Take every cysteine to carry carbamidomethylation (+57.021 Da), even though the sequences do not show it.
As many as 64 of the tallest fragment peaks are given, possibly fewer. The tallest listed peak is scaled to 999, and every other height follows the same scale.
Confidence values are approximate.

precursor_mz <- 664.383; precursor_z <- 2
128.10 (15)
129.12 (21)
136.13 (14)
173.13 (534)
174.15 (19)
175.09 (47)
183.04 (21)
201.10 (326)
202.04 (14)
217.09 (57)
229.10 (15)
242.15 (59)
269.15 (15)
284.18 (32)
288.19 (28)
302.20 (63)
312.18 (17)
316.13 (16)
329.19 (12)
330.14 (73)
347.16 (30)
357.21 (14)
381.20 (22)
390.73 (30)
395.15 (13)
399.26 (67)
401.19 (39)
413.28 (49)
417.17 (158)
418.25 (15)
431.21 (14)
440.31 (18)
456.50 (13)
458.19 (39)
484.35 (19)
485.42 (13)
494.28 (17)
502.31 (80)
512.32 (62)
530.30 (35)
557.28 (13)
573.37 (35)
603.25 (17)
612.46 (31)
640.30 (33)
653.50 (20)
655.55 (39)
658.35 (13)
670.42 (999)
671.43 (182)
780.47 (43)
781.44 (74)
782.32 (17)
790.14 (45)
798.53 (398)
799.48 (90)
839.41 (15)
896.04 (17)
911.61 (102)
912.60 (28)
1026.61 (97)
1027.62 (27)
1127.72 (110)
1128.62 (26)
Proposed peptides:
1) TVTDIQPATLIR - very high, 99%
Modified residues: none | Monoisotopic mass: 1326.7507 Da | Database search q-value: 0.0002 | Source protein: 4-hydroxy-tetrahydrodipicolinate synthase (dapA, A0ABU5LL65) | Residues: 144-155 | Neutral mass: 1326.751 Da
Assigned peaks: 175.09 -> y1 | 288.19 -> y2 | 401.19 -> y3 | 573.37 -> y5 | 670.42 -> y6 | 798.53 -> y7 | 911.61 -> y8 | 1026.61 -> y9 | 1127.72 -> y10 | 201.10 -> b2 | 302.20 -> b3 | 417.17 -> b4 | 530.30 -> b5 | 658.35 -> b6 | 780.47 -> y7-H2O | 781.44 -> y7-NH3 | 390.73 -> y7-H2O²⁺ | 183.04 -> b2-H2O | 284.18 -> b3-H2O | 399.26 -> b4-H2O | 512.32 -> b5-H2O | 640.30 -> b6-H2O | 173.13 -> a2 | 655.55 -> precursor-H2O²⁺ | 418.25 -> b4+i | 671.43 -> y6+i | 782.32 -> y7-NH3+i | 799.48 -> y7+i | 912.60 -> y8+i | 1027.62 -> y9+i | 1128.62 -> y10+i

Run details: Organisms in this study: Rhizobium sp. Leaf68 and Sphingomonas sp. Leaf257. Proteins were subjected to digestion with trypsin. Fragmentation was carried out by HCD, with Orbitrap Fusion as the instrument. Fragments were measured at unit resolution, so match them within 0.5 m/z.